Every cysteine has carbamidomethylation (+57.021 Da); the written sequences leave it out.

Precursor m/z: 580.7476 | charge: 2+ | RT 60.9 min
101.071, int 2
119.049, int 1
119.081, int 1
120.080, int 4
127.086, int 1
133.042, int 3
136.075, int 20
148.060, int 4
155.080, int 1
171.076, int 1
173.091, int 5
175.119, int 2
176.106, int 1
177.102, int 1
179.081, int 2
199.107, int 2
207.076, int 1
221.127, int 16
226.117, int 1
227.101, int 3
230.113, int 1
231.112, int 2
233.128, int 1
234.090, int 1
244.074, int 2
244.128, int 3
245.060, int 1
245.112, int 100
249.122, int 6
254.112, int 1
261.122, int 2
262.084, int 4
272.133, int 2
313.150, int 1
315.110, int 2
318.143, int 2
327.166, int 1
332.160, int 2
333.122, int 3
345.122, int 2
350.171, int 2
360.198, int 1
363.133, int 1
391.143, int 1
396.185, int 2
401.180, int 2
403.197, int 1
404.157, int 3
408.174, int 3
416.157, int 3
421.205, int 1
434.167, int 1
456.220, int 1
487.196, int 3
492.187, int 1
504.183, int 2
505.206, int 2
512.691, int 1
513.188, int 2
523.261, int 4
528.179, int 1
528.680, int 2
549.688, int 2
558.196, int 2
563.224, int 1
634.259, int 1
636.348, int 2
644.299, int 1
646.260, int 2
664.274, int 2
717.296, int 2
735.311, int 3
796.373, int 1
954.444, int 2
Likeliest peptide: TFTCTAAYPE
Confidence: secure, 98%
Calculated monoisotopic mass: 1159.4856 Da
Cleavages seen: 5 of 9
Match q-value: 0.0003
Protein match: Immunoglobulin heavy constant alpha 1 (IGHA1, P01876)
Location: 201-210
Protein's organism: Homo sapiens
Precursor neutral mass: 1159.481 Da
Peptide ends: one end was not made by the enzyme
Interpreted peaks: 245.11 -> y2 | 136.08 -> Y immonium | 221.13 -> a2 | 249.12 -> b2 | 173.09 -> internal-TA | 120.08 -> F immonium | 262.08 -> internal-TC | 148.06 -> y1 | 408.17 -> y3 | 333.12 -> internal-CTA | 735.31 -> b7-H2O | 133.04 -> C(cam) immonium | 404.16 -> internal-CTAA | 244.13 -> internal-TAA | 227.10 -> y2-H2O | 664.27 -> b6-H2O | 332.16 -> b3-H2O | 315.11 -> internal-CTA-H2O | 244.07 -> internal-TC-H2O | 345.12 -> internal-TCT-H2O | 261.12 -> internal-YP | 231.11 -> b2-H2O | 350.17 -> b3 | 403.20 -> internal-AAYP | 155.08 -> internal-TA-H2O | 233.13 -> internal-YP-CO | 234.09 -> internal-TC-CO | 226.12 -> internal-TAA-H2O | 434.17 -> internal-TCTA | 492.19 -> b4-H2O | 363.13 -> internal-TCT

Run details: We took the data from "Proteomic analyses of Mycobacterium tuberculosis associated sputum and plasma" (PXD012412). Species listed for the study: Mycobacterium tuberculosis and Homo sapiens. Conditions of this sample: extract: FASP tryptic digest. The peptides result from digestion with trypsin. Instrument used: Q Exactive. Fragmentation used: HCD.